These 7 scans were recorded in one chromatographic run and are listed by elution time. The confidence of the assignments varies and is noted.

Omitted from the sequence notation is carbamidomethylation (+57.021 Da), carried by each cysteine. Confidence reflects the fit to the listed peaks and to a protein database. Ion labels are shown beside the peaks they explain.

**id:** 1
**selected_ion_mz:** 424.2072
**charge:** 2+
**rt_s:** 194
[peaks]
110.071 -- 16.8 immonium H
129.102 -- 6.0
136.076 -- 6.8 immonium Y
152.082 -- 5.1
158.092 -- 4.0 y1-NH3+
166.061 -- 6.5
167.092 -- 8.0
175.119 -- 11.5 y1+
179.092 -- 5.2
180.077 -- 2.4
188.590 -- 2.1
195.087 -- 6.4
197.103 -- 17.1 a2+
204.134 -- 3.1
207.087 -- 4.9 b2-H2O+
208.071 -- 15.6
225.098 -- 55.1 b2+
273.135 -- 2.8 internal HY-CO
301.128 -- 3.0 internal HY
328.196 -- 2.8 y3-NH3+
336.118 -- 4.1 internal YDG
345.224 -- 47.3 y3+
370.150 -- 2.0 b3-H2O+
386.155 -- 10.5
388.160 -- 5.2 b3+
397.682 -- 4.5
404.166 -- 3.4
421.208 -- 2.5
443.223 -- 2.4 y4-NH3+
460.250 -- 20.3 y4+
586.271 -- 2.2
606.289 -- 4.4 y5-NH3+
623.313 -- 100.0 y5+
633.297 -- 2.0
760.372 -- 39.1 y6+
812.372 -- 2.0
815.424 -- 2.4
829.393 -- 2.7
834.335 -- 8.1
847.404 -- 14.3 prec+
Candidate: SHYDGIR [0.99]
Chemical formula: C36H54N12O12 | Explained intensity: 78% | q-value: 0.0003 | Residues the ladder does not order: G5-I6

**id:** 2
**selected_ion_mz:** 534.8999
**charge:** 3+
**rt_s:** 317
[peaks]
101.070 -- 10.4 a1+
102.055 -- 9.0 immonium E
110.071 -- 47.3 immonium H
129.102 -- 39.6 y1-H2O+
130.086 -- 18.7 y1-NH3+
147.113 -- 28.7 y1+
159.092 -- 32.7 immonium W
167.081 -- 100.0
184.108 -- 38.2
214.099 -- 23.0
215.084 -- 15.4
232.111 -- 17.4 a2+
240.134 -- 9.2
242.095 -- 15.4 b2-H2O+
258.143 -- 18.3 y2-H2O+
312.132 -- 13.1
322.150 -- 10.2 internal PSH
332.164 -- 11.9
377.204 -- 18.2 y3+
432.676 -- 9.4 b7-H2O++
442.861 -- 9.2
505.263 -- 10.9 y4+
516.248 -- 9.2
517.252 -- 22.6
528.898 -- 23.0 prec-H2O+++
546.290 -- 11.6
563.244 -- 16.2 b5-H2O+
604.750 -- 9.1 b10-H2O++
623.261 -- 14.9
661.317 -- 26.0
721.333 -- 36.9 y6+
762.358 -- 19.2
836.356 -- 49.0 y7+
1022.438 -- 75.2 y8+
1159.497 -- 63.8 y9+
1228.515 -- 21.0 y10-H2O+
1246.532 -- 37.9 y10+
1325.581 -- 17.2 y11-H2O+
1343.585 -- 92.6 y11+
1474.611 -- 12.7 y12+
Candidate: QMPSHWDSEQTEK [0.99]
Chemical formula: C67H99N19O25S | Explained intensity: 70% | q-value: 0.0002 | Residues the ladder does not order: S8-E9, T11-E12

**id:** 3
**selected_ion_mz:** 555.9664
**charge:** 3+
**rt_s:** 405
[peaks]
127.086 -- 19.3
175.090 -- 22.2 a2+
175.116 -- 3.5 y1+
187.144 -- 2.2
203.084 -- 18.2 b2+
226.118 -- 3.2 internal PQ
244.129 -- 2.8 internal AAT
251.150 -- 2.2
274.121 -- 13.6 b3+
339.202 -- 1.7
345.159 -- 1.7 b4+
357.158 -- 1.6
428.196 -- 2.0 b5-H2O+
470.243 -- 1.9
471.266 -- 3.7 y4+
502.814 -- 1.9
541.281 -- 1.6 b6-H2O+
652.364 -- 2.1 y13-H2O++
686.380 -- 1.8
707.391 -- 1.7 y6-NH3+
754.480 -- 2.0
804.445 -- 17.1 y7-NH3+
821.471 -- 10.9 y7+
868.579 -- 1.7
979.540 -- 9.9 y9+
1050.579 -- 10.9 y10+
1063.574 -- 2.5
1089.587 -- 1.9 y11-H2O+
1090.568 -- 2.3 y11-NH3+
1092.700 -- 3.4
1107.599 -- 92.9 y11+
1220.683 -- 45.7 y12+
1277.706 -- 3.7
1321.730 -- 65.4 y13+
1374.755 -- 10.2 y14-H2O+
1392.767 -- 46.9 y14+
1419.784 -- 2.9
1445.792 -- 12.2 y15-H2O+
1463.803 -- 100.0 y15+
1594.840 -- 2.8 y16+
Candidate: AMAATLGAGTPPRPQAR [0.99]
Chemical formula: C70H120N24O21S | Explained intensity: 91% | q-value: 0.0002 | Residues the ladder does not order: G9-T10, P11-R13, P14-A16

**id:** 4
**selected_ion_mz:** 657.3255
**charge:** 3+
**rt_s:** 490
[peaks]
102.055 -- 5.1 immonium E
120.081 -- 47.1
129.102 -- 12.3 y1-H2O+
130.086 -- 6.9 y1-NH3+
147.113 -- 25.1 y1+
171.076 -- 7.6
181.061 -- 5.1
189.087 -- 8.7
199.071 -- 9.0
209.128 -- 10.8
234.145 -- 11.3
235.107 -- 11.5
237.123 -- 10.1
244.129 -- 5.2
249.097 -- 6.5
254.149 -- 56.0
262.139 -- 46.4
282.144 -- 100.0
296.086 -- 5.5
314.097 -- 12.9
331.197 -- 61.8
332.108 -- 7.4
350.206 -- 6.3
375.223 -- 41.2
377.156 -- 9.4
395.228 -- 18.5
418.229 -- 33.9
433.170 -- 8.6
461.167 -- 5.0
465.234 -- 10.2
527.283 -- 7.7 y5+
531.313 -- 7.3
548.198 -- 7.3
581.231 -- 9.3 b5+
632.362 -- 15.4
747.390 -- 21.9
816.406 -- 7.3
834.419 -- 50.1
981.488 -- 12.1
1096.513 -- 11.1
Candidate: HGEEQPPILNADAAPGPEK [0.60]

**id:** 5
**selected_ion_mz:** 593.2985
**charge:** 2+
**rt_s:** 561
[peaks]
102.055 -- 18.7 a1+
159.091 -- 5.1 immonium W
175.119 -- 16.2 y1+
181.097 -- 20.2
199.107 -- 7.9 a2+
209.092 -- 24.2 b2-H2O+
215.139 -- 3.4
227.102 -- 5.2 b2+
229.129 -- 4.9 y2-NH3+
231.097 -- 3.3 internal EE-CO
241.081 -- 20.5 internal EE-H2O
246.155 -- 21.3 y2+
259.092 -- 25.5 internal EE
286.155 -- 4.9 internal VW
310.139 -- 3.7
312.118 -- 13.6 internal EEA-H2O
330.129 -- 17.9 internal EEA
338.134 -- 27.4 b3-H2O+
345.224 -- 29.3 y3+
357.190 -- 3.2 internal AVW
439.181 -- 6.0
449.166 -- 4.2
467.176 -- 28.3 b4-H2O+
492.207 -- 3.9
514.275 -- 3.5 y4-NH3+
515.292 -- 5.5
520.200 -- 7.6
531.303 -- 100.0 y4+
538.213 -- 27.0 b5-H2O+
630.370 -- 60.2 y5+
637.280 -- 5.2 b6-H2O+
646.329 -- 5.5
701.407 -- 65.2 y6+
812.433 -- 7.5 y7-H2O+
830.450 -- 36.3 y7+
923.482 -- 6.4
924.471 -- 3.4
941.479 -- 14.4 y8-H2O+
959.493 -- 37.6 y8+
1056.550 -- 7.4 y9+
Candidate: EPEEAVWVAR [0.99]
Chemical formula: C53H80N14O17 | Explained intensity: 90% | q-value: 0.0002 | Residues the ladder does not order: none

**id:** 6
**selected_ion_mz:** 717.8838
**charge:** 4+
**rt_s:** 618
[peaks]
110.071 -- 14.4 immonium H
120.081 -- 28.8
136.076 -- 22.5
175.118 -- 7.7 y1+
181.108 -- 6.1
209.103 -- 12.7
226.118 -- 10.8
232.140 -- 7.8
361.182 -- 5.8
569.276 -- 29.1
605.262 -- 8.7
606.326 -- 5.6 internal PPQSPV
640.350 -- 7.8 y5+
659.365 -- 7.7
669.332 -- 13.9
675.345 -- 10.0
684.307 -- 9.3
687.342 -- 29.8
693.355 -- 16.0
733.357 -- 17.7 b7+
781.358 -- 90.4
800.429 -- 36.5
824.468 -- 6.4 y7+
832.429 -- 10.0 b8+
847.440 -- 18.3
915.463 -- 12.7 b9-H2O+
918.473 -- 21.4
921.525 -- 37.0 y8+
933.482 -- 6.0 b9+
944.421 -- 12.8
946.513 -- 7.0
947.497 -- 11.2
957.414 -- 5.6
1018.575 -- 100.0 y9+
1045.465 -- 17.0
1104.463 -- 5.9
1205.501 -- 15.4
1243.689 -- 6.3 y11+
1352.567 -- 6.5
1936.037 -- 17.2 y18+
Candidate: HSNSPPLVTPPQSPVSPQPPAITQVHR [0.90]
Chemical formula: C127H202N38O38 | Explained intensity: 35% | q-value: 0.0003 | Residues the ladder does not order: H1-L7, P10-S16, P17-Q18, A21-I22, T23-H26

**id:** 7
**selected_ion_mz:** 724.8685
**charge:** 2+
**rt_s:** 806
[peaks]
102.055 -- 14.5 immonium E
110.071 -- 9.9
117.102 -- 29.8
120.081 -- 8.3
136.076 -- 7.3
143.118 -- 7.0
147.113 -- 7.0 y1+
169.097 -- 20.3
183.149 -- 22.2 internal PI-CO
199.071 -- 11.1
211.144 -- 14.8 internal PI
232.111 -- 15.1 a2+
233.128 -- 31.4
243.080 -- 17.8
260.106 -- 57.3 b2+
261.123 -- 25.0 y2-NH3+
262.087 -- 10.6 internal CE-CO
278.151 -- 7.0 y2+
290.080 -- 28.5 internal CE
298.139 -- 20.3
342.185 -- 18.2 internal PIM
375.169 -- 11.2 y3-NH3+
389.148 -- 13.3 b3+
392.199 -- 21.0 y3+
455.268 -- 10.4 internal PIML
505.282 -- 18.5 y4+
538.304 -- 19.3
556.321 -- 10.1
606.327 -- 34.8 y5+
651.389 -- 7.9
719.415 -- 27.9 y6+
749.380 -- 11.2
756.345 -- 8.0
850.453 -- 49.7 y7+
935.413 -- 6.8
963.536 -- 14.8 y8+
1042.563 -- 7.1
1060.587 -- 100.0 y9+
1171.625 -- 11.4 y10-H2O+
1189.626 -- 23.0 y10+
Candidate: VCEPIMLTINMK [0.99]
Chemical formula: C62H109N15O18S3 | Explained intensity: 70% | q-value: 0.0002 | Residues the ladder does not order: V1-C2

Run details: Digested with trypsin. What were the spectra measured on? Orbitrap Fusion Lumos.